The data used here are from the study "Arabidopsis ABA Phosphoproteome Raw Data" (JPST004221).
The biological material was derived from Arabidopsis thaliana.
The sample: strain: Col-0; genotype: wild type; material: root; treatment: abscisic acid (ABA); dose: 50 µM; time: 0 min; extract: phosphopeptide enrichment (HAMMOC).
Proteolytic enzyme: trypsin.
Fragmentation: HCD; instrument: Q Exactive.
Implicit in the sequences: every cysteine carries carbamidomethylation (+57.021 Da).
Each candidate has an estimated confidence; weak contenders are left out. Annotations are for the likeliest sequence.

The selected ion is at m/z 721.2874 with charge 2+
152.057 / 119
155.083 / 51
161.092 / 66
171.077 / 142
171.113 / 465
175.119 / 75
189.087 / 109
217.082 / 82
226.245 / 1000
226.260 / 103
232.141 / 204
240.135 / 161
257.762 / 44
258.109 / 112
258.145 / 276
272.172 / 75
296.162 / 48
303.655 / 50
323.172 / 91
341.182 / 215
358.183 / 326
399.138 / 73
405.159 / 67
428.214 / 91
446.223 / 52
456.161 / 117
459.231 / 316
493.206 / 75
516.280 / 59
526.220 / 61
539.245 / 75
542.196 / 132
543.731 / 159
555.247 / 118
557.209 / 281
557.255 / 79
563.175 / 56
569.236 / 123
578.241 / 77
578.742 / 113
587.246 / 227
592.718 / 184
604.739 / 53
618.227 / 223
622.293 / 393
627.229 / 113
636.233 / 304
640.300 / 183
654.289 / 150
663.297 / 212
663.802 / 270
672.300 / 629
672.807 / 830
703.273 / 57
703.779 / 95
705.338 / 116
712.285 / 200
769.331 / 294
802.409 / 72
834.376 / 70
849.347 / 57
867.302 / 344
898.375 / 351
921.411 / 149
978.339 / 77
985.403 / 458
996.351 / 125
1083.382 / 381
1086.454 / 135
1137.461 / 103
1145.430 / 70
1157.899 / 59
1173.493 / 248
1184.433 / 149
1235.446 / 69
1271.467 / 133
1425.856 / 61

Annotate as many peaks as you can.
y1 +R: 175.119
y2 +G: 232.141
y3 +S(+79.97): 399.138
y4 +G: 456.161
y5 +T: 557.209
y7 +M(+15.99)Y: 867.302
y8 +E: 996.351
y9 +S: 1083.382
y9^2+: 542.196
y10 +T: 1184.433
y10^2+: 592.718
y11 +S: 1271.467
y11^2+: 636.233
b2 +GL: 171.113
b3 +S: 258.145
b5 +TS: 446.223
y4-98: 358.183
y5-98: 459.231
y6-98: 622.293
y7-98: 769.331
y8-98: 898.375
y8-18: 978.339
y9-98: 985.403
y9-98^2+: 493.206
y10-98: 1086.454
y10-98^2+: 543.731
y11-98: 1173.493
y11-98^2+: 587.246
y11-18^2+: 627.229
b3-18: 240.135
b4-18: 341.182
b5-18: 428.214
b6-18: 557.255
precursor-98^2+: 672.300
precursor-18^2+: 712.285
ST-28 internal: 161.092
ST-18 internal: 171.077
ST internal: 189.087
SE internal: 217.082
STSE internal: 405.159
precursor-98^2+ 13C: 672.807

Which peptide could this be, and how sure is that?
GLSTSEM(+15.99)YTGS(+79.97)GR [99%]

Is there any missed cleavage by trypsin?
None were missed.

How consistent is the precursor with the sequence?
Computed m/z 721.2869, giving +0.7 ppm error.

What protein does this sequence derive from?
Protein kinase superfamily protein (At5g56890, F4K946), residues 1056 to 1068 (other genes whose proteins hold it: 4).

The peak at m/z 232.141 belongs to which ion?
m/z 232.141: y2, the last 2 residues (GR), charge 1+.